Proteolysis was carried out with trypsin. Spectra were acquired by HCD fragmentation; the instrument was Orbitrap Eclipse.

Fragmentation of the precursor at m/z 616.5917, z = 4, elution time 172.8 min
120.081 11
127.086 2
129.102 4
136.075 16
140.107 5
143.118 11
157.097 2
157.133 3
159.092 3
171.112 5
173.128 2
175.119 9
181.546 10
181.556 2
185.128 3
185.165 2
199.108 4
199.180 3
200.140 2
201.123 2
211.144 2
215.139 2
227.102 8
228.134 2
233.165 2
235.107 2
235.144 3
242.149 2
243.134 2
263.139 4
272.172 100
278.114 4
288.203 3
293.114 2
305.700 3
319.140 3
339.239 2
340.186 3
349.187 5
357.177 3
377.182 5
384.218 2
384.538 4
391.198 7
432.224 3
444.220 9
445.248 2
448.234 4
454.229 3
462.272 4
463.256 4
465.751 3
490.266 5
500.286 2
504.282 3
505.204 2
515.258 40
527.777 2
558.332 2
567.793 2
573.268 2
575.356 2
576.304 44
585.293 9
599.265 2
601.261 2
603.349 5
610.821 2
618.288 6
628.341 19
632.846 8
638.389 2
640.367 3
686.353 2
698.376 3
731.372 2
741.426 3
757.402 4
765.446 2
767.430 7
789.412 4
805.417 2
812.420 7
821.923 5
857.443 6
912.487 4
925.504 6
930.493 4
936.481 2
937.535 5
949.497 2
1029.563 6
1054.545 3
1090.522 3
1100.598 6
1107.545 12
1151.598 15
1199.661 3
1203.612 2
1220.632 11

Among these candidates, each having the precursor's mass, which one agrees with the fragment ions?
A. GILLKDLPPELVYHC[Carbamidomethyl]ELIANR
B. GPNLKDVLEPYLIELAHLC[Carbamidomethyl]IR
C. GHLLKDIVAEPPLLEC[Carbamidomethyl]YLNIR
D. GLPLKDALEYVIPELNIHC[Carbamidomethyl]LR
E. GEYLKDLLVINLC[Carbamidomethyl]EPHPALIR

Choice D (GLPLKDALEYVIPELNIHC[Carbamidomethyl]LR). Counting the matched b and y ions gives 3 for A, 4 for B, 2 for C, 18 for D and 2 for E.

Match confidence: 99%
Assignments:
136.08 → imm Y
143.12 → a2
171.11 → b2
175.12 → y1
288.20 → y2
339.24 → int PLK
340.19 → int IPE
357.18 → int ELN
384.54 → y9³⁺
448.23 → y3
454.23 → int PELN
463.26 → y7²⁺
527.78 → y8²⁺
567.79 → y9-NH3²⁺
576.30 → y9²⁺
585.29 → y4
632.85 → y10²⁺
638.39 → int PLKDAL
698.38 → y5
812.42 → y6
925.50 → y7
937.54 → b9
1054.55 → y8
1100.60 → b10
1151.60 → y9
1199.66 → b11
Looks chimeric with: VGGYILGEFGNLIAGDPR, 3+, precursor 616.66. Ions: b2 157.10, y2 272.17, b4 377.18, y4 444.22, b5 490.27, y5 515.26, b6 603.35, y6 628.34, y7 741.43, b8 789.41, y9 912.49, b9 936.48, b11 1107.55, b12 1220.63